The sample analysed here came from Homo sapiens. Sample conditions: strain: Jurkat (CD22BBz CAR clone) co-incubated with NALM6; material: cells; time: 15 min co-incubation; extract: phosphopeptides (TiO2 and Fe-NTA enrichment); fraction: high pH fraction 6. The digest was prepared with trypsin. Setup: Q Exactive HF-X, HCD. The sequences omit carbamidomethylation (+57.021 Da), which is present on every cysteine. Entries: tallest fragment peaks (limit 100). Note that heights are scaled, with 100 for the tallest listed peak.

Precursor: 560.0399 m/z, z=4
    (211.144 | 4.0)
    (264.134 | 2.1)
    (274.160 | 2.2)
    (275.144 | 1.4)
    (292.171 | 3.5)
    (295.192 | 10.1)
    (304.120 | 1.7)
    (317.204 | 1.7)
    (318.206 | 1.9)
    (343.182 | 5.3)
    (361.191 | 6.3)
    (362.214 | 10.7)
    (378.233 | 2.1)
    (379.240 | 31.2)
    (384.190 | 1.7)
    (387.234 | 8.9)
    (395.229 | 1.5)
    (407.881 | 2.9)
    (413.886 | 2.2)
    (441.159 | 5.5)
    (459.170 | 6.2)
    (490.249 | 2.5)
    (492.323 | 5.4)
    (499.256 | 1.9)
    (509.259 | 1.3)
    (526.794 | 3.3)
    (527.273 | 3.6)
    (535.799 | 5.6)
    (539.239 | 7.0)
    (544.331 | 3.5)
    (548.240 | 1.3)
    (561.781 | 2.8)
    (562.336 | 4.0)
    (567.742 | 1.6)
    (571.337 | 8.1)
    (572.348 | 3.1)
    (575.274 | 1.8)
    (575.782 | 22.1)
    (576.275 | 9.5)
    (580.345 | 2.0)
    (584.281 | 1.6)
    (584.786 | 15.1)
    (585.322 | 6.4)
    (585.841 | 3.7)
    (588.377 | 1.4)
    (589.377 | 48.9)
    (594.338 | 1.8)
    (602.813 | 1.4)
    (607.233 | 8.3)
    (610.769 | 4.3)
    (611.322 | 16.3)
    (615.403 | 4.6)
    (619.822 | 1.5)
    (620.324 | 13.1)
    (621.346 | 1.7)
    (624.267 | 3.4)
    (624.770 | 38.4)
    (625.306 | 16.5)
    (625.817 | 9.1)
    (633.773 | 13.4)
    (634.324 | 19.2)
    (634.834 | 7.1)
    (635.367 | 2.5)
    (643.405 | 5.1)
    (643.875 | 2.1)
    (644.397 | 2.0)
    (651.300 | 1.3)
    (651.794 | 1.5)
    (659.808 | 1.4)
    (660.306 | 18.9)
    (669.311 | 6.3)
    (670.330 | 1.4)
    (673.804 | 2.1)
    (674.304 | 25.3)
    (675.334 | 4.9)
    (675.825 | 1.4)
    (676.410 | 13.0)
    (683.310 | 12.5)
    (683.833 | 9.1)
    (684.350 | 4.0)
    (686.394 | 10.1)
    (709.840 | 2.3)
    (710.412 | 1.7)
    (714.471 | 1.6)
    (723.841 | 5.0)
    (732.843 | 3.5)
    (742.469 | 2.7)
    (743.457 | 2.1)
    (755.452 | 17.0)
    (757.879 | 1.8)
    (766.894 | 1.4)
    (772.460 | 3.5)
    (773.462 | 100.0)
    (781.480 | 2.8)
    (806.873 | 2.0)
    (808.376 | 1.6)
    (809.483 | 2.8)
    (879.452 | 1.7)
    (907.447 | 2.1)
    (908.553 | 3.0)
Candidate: ER(+6)S(ph)PS(ph)PLR(+6)GNVVPSPLPTR(+6) (prob. 0.99)
Formula: C71[13C]18H153N29O33P2
Monoisotopic mass: 2236.1265 Da
Intensity explained: 59%
Bond coverage: 10 of 18
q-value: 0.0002
Taxon: Homo sapiens
Measured neutral mass: 2236.130 Da
Order not shown by the fragments: E1-R2, P4-R8, G9-N10, P17-R19
Identified fragments: y3 +PTR(+6) 379.240, y4 +L 492.323, y5 +P 589.377, y5++ 295.192, y6 +S 676.410, y7 +P 773.462, y7++ 387.234, b2 +ER(+6) 292.171, b3 +S(ph) 459.170, b8++ 548.240, b10++ +GN 633.773, b11++ +V 683.310, b12++ +V 732.843, y3-NH3 362.214, y5-NH3 572.348, y7-H2O 755.452, y7-H2O++ 378.233, b2-H2O 274.160, b2-NH3 275.144, b3-H3PO4 361.191, b3-H2O 441.159, b8-H3PO4++ 499.256, b8-H2O++ 539.239, b10-H3PO4++ 584.786, b10-H2O++ 624.770, b11-H3PO4++ 634.324, b11-H2O++ 674.304, b12-H2O++ 723.841, int(PL) 211.144, int(PSPL) 395.229, int(PLR(+6)GN) 544.331